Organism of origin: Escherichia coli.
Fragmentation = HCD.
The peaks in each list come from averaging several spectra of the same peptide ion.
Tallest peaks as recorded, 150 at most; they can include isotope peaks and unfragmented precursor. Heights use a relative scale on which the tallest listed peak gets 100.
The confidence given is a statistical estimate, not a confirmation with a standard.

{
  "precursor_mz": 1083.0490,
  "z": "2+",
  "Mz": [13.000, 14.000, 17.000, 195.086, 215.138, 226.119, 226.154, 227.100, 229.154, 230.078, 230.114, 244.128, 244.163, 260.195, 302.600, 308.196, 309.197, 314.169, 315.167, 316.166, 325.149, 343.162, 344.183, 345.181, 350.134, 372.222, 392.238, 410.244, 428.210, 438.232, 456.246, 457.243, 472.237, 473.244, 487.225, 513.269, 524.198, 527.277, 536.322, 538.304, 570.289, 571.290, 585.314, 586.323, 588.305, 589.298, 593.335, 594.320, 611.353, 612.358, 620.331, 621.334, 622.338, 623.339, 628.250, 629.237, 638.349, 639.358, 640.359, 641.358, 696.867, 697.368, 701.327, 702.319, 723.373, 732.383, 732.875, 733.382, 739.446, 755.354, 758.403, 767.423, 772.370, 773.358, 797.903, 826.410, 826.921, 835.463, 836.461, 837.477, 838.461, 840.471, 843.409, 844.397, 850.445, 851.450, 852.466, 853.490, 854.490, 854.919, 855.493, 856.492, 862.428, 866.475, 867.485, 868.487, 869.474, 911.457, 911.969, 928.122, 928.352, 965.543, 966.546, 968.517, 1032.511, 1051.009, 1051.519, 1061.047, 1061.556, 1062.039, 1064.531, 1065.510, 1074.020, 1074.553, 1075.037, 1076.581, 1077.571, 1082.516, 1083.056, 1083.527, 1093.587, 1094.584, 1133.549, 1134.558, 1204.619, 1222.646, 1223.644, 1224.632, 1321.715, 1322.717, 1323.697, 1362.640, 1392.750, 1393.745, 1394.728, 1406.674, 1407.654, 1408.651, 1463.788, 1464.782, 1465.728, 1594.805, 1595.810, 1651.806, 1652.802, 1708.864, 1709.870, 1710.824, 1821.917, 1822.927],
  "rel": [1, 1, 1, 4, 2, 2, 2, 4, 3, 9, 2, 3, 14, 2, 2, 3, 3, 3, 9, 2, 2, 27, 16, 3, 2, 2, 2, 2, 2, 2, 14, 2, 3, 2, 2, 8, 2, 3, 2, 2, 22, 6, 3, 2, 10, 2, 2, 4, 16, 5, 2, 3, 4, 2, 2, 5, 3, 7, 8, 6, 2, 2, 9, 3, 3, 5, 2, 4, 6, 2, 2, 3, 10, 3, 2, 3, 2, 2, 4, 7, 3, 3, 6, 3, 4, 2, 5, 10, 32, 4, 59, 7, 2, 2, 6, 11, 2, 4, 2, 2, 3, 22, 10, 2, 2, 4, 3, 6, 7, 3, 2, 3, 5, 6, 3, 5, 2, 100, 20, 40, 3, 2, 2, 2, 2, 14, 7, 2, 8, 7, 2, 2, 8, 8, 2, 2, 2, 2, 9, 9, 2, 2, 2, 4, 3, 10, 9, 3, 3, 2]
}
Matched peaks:
y9	965.543
parent^2	1083.056
y6	611.353
y2	244.163
y11	1222.646
y8	868.487
y17	1708.864
y9+i	966.546
y17+i	1709.870
y14	1463.788
y14+i	1464.782
y13	1392.750
y13+i	1393.745
y12	1321.715
y11+i	1223.644
y12+i	1322.717
y7	739.446
parent-NH3^2	1074.553
y6+i	612.358
y10-NH3	1076.581
parent-H2O^2	1074.020
y14^2	732.383
y8-H2O	850.445
y17^2	854.919
y18^2	911.457
b16	1651.806
y6-NH3	594.320
y14-H2O^2	723.373
b8	773.358
b16+i	1652.802
b7	702.319
b16^2	826.410
b9	844.397
y10	1093.587
parent-NH3^2+i	1075.037
y18	1821.917
y10-H2O^2	538.304
y8-H2O+i	851.450
y13^2	696.867
y10+i	1094.584
internal AVEQ	428.210
y11+2i	1224.632
y18+i	1822.927
y10-NH3+i	1077.571
y13+2i	1394.728
y18^2+i	911.969
y15+i	1595.810
y3	372.222
y11-H2O	1204.619
b14-H2O	1408.651
y2-H2O	226.154
b4	457.243
b16^2+i	826.921
y14^2+i	732.875
b8-H2O	755.354
y13^2+i	697.368
y15^2	797.903
y15	1594.805
Assignment: GE[Carboxy]ILGGMAAVEQPEKPAAQPK
Estimated confidence: very strong, 99%
Next best: -
Elemental formula: C93H153N25O32S | Cleavages seen: 15 of 20 | Organism: Escherichia coli